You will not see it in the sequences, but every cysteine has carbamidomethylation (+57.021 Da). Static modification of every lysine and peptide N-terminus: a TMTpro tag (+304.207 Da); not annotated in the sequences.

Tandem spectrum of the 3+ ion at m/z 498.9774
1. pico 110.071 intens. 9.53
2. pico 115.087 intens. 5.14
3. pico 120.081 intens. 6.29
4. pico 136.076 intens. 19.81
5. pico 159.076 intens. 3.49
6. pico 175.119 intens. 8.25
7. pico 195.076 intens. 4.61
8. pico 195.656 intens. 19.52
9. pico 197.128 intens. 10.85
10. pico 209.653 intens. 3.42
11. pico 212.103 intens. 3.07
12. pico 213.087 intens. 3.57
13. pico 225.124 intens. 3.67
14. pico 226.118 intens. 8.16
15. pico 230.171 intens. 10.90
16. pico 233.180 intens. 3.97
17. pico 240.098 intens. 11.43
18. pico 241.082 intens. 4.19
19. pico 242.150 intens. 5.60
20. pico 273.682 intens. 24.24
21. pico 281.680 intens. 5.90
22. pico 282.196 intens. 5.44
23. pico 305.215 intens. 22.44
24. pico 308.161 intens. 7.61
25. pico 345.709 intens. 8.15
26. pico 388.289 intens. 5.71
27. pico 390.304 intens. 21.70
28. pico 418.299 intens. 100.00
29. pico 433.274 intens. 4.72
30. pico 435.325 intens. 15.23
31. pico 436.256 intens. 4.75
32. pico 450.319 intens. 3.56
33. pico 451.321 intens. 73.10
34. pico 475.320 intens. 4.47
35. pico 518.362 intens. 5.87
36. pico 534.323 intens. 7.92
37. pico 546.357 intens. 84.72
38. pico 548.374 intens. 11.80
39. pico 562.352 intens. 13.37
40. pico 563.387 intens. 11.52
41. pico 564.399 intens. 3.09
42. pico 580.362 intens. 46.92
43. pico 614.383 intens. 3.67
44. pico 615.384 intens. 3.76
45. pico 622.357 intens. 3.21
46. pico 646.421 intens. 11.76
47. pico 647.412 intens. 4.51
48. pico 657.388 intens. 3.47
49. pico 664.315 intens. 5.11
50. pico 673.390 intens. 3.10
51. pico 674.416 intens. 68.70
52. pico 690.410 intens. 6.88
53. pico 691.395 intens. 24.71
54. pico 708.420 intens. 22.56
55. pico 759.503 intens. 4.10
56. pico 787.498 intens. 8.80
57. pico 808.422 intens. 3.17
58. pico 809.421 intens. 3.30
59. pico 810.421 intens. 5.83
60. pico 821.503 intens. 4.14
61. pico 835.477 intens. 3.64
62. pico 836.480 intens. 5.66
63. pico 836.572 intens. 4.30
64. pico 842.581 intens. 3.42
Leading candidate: IQQLQEK (weak) / LQQIQEK (weak)
The I/L forms fit the peaks equally well.
Marked peaks (first sequence):
- 451.321: y1+
- 580.362: y2+
- 708.420: y3+
- 821.503: y4+
- 418.299: b1+
- 546.357: b2+
- 674.416: b3+
- 787.498: b4+
- 562.352: y2-H2O+
- 281.680: y2-H2O++
- 690.410: y3-H2O+
- 691.395: y3-NH3+
- 345.709: y3-H2O++
- 657.388: b3-NH3+
- 390.304: a1+
- 518.362: a2+
- 646.421: a3+
- 759.503: a4+
- 242.150: int(QL)
- 305.215: tag ion

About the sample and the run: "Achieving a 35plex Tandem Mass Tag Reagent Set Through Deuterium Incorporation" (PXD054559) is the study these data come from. The sample material stems from Homo sapiens. Experimental condition: material: cells. enzyme=trypsin. Ion dissociation was performed by HCD.